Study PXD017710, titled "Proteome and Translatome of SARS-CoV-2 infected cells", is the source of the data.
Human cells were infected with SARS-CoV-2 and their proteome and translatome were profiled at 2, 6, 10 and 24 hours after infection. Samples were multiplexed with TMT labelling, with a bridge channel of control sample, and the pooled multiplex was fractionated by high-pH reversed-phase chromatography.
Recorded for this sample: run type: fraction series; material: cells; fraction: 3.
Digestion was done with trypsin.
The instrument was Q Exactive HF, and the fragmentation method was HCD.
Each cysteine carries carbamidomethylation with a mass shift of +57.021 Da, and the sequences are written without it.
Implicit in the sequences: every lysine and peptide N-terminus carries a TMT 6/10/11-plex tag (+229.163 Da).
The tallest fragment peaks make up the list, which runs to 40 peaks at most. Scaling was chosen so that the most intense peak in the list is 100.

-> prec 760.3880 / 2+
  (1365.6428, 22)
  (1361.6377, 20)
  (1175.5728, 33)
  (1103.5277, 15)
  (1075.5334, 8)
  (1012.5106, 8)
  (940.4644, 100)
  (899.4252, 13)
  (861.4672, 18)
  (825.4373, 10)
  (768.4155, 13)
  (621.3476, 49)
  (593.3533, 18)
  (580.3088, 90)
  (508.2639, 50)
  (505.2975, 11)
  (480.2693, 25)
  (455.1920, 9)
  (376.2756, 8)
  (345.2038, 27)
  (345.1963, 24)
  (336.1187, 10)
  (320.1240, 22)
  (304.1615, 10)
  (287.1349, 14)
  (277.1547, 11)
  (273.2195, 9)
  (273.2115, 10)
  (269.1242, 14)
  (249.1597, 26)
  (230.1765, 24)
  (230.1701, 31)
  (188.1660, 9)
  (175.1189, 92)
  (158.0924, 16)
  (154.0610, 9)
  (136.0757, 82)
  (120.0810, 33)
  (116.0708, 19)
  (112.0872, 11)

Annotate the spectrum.
175.1189 [y1 +R] | 304.1615 [y2 +E] | 580.3088 [y4 +YI] | 899.4252 [y7 +FGN[Deamidated]] | 1012.5106 [y8 +I] | 1175.5728 [y9 +Y] | 345.1963 [b1 +D] | 508.2639 [b2 +Y] | 621.3476 [b3 +I] | 768.4155 [b4 +F] | 825.4373 [b5 +G] | 940.4644 [b6 +N[Deamidated]] | 1103.5277 [b7 +Y] | 158.0924 [y1-NH3] | 287.1349 [y2-NH3] | 480.2693 [a2] | 593.3533 [a3] | 1075.5334 [a7] | 249.1597 [internal-YI-CO] | 277.1547 [internal-YI] | 320.1240 [internal-FGN[Deamidated]] | 336.1187 [internal-GN[Deamidated]Y] | 112.0872 [imm(R-NH3)] | 120.0810 [imm(F)] | 136.0757 [imm(Y)] | 230.1701 [intact tag]

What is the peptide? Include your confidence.
DYIFGN[Deamidated]YIER, probability 99%